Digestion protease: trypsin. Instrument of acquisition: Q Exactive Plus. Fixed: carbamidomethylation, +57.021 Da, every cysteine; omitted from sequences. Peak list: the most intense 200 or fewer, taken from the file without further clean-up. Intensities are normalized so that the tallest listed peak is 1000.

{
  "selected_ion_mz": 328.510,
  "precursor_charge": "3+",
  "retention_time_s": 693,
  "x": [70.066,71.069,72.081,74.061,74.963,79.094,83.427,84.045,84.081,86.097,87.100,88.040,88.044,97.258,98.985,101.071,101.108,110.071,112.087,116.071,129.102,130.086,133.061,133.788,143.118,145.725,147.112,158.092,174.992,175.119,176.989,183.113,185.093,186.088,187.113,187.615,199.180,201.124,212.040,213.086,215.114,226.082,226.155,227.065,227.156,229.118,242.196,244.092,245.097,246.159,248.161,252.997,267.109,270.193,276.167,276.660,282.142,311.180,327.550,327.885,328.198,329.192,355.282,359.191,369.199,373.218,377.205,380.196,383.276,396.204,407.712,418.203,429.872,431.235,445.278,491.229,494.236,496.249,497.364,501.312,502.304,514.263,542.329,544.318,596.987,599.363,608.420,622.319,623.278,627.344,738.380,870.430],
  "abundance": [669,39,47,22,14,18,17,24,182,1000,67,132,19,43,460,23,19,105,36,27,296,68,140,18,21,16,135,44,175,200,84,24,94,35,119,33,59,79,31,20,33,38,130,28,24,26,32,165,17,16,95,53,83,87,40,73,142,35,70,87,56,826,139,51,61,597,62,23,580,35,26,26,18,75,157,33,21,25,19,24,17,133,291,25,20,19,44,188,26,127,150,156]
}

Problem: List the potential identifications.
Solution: LDQIHETK
Assignment confidence: 0.99
Could also be: n/a

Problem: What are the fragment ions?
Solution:
| m/z | ion |
|---|---|
| 74.061 | y1^2 |
| 84.045 | Imm-E-H2O |
| 84.081 | Imm-K-NH3 |
| 86.097 | Imm-L/I |
| 87.100 | Imm-L/I isotope |
| 88.040 | Imm-D |
| 101.071 | Imm-Q |
| 101.108 | Imm-K |
| 110.071 | Imm-H |
| 116.071 | y2-NH3^2 |
| 129.102 | y1-H2O |
| 130.086 | y1-NH3 |
| 147.112 | y1 |
| 201.124 | a2 |
| 229.118 | b2 |
| 248.161 | y2 |
| 359.191 | y3-H2O |
| 369.199 | y6-H2O^2 |
| 377.205 | y3 |
| 380.196 | int. IHE |
| 494.236 | int. DQIH |
| 496.249 | y4-H2O |
| 514.263 | y4 |
| 627.344 | y5 |
| 738.380 | y6-NH3 |
| 870.430 | y7 |
Probably co-isolated: RILPKPTR (3+, m/z 327.55): y1 175.119, b2 270.193, y2 276.167, y3 373.218, b3 383.276, y4 501.312, b5 608.420